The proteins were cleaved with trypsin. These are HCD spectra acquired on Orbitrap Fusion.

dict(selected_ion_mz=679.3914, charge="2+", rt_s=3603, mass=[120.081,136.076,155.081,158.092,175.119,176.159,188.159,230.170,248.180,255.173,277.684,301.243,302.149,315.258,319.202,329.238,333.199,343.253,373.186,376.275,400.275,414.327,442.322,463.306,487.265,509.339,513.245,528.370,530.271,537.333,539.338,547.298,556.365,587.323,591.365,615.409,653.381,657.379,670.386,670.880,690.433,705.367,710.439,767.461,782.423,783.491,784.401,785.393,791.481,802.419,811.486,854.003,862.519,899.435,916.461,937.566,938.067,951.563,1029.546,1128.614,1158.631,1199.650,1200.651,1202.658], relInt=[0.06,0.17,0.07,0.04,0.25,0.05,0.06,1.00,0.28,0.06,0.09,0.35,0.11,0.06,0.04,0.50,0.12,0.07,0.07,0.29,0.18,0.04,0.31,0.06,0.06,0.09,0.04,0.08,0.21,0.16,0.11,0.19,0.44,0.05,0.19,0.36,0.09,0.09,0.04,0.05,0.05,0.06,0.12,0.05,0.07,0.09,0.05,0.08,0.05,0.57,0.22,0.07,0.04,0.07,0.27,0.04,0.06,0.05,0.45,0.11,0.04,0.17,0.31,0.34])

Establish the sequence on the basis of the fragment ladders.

The precursor at m/z 679.3914, charge 2+, has a neutral mass of 1356.768 Da.

y ladder as read from the C-terminus, with water plus a proton (19.018) as the base:
y1 175.119: +156.101 = R
y ion 547.298: +372.179 = a stretch that the mass alone does not identify
y ion 705.367: +158.069 = possibly A + S, or G + T
y ion 802.419: +97.052 = P
y ion 916.461: +114.042 = N
y ion 1029.546: +113.085 = L/I
Whole peptide (MH+) minus the last y ion: 328.23 = V with the terminal +229.16

For the b series, read from the N-terminus and start from a proton (1.007):
b1 329.238: +328.231 = V with the terminal +229.16
b2 442.322: +113.084 = L/I
b3 556.365: +114.043 = N
b5 710.439: +154.074 = possibly G + P
b6 811.486: +101.047 = T

Across the two ladders, b 710.439 to the complement of y 705.367: 57.02 = G

Together the steps give [+229.1629]-VLNPGT[372.179 Da]R, with each open stretch written as its mass. Each L may be isoleucine.

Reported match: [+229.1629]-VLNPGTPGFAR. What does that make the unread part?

PGFA weighs 372.180, for the gap of 372.179.
Its calculated mass is 1356.772 Da, and the precursor gives 1356.768.

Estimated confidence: 0.99
Fragment ions: 120.081 imm F, 155.081 internal-PG, 158.092 y1-NH3, 175.119 y1, 230.170 intact tag, 301.243 a1, 302.149 internal-PGF, 329.238 b1, 373.186 internal-PGFA, 414.327 a2, 442.322 b2, 528.370 a3, 530.271 y5-NH3, 539.338 b3-NH3, 547.298 y5, 556.365 b3, 670.386 prec-H2O++, 670.880 prec-NH3++, 705.367 y7, 710.439 b5, 783.491 a6, 784.401 y8-H2O, 785.393 y8-NH3, 802.419 y8, 811.486 b6, 899.435 y9-NH3, 916.461 y9, 1029.546 y10